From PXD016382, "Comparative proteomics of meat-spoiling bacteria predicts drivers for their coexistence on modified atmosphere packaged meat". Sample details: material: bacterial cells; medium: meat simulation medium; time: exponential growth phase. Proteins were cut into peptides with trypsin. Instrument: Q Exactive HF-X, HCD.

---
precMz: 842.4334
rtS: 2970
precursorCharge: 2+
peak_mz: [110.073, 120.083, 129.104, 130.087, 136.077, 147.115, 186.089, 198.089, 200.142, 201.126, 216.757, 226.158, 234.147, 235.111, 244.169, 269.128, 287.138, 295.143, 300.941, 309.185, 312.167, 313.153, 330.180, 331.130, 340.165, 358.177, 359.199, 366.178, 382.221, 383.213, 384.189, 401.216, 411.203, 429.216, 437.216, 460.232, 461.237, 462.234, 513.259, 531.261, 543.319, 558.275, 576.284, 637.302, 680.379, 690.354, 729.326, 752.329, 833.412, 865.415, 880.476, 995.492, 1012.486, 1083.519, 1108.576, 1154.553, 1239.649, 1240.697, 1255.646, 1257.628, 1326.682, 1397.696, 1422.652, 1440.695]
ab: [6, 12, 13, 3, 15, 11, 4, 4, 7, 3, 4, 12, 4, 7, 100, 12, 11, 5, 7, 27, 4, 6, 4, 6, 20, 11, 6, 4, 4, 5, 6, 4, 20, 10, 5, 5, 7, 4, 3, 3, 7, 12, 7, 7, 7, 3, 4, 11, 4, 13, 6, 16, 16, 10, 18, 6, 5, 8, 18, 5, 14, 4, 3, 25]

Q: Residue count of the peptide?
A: 17 residues in total.

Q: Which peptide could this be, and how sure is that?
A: {"AGGTAAFIDAEHALDPK": 0.99}

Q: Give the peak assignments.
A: 110.073 (imm. H); 120.083 (imm. F); 129.104 (y1-H2O); 130.087 (y1-NH3); 147.115 (y1); 186.089 (b3); 226.158 (y2-H2O); 244.169 (y2); 269.128 (b4-H2O); 287.138 (b4); 330.180 (a5); 340.165 (b5-H2O); 358.177 (b5); 359.199 (y3); 401.216 (a6); 411.203 (b6-H2O); 429.216 (b6); 543.319 (y5); 558.275 (b7-H2O); 576.284 (b7); 680.379 (y6); 690.354 (y13-H2O^2+); 995.492 (y9); 1108.576 (y10); 1255.646 (y11); 1326.682 (y12); 1440.695 (b15)

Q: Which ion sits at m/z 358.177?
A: At m/z 358.177 the ion is b5, which denotes the first 5 residues (AGGTA), charge 1+.

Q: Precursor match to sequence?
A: By calculation the m/z is 842.4205, which means an error of +15.3 ppm.

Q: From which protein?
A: Protein RecA (recA, A0AAW9JZW8, Carnobacterium maltaromaticum), residues 85 to 101.

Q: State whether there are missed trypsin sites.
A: Missed cleavages: none.